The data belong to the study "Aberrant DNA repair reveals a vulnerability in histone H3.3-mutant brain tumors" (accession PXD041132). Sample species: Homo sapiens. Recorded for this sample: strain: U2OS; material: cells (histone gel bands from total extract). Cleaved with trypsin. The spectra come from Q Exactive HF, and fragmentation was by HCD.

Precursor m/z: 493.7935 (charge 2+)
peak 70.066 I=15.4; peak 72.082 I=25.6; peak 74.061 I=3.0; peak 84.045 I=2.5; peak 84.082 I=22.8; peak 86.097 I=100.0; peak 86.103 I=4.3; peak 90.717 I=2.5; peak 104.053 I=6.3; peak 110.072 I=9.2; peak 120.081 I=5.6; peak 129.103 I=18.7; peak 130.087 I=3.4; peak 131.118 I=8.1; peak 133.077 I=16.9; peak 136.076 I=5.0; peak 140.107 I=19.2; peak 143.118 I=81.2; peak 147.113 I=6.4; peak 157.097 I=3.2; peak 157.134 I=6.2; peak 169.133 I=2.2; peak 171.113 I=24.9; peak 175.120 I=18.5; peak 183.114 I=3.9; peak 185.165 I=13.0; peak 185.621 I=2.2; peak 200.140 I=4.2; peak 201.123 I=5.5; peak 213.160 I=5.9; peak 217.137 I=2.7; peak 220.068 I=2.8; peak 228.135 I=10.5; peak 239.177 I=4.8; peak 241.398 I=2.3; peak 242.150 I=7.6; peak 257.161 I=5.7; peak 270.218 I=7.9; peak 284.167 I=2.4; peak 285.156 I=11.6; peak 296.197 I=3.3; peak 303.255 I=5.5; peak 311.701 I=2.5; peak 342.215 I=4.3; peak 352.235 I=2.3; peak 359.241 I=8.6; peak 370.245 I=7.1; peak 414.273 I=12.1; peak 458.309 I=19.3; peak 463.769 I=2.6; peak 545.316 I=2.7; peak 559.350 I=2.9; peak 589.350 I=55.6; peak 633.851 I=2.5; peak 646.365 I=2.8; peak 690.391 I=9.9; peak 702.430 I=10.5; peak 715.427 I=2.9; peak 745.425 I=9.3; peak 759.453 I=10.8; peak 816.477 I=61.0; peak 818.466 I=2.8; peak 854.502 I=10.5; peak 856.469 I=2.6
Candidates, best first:
* GLGGIMVK(prop)R - probable
Modified residues: propionylation on K8
Calculated mass: 985.5743 Da
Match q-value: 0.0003
Taxon: Homo sapiens
Peak assignments: 175.12 = y1 +R | 359.24 = y2 +K(prop) | 458.31 = y3 +V | 589.35 = y4 +M | 702.43 = y5 +I | 759.45 = y6 +G | 816.48 = y7 +G | 171.11 = b2 +GL | 228.14 = b3 +G | 285.16 = b4 +G | 342.22 = y2-17 | 143.12 = a2 | 200.14 = a3 | 257.16 = a4 | 72.08 = imm V | 86.10 = imm L/I | 104.05 = imm M